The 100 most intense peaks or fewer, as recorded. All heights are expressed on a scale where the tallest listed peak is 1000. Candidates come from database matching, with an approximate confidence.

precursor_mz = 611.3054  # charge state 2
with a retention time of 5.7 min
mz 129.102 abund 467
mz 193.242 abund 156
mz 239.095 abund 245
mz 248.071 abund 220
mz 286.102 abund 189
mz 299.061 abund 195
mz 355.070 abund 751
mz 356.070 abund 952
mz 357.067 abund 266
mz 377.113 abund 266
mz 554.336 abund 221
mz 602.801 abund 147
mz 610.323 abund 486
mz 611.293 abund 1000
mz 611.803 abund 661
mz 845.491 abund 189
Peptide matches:
#1 SC[Carbamidomethyl]EYKGRPPK (confidence 0.90)
Precursor error: -0.8 ppm | Share of listed intensity explained: 24% | Precursor neutral mass: 1220.596 Da
Ions assigned: 554.336 y5; 845.491 y7; 248.071 b2; 377.113 b3; 129.102 y1-H2O; 602.801 p-NH3++

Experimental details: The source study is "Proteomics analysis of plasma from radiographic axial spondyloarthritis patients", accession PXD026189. The sample under study is from Homo sapiens. Sample details: material: depleted plasma; time: baseline; treatment: none (pre-treatment); clinical group: axial spondyloarthritis, responder. Proteins were subjected to digestion with trypsin. Spectra were acquired on Q Exactive HF.